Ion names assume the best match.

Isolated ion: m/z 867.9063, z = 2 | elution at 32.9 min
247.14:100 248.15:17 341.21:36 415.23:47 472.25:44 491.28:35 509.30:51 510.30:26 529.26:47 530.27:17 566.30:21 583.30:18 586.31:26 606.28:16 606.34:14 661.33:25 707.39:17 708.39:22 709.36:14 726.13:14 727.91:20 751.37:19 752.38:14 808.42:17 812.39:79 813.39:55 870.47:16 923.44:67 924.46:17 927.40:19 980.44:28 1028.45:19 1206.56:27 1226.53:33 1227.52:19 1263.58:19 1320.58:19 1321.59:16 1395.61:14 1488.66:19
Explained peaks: 247.14 y(2) | 415.23 y(4) | 472.25 y(5) | 529.26 y(6) | 812.39 y(8) | 927.40 y(9) | 1028.45 y(10) | 1226.53 y(12) | 341.21 b(4) | 509.30 b(6) | 606.28 b(7) | 707.39 b(8) | 808.42 b(9) | 923.44 b(10) | 1206.56 b(12) | 1263.58 b(13) | 1320.58 b(14) | 1488.66 b(16) | 491.28 b(6)-H2O | 530.27 y(6) isotope | 924.46 b(10) isotope | 1227.52 y(12) isotope | 1321.59 b(14) isotope
Best candidate: TAPAPAPTTDPWGGPAPM
Posterior probability: 99%
Formula: C78H115N19O24S | Theoretical neutral mass: 1733.8083 Da | Precursor error: -5.9 ppm | From protein: Epsin-1 (EPN1, Q9Y6I3) | Taxon: Homo sapiens | Specificity: one end was not made by the enzyme

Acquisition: Source organism: Homo sapiens. The sample: material: neural retina; clinical group: healthy (no visual impairment). Cleavage enzyme: chymotrypsin. Tandem mass spectra were obtained on timsTOF Pro 2. MS2 resolution: low (0.5 m/z tolerance).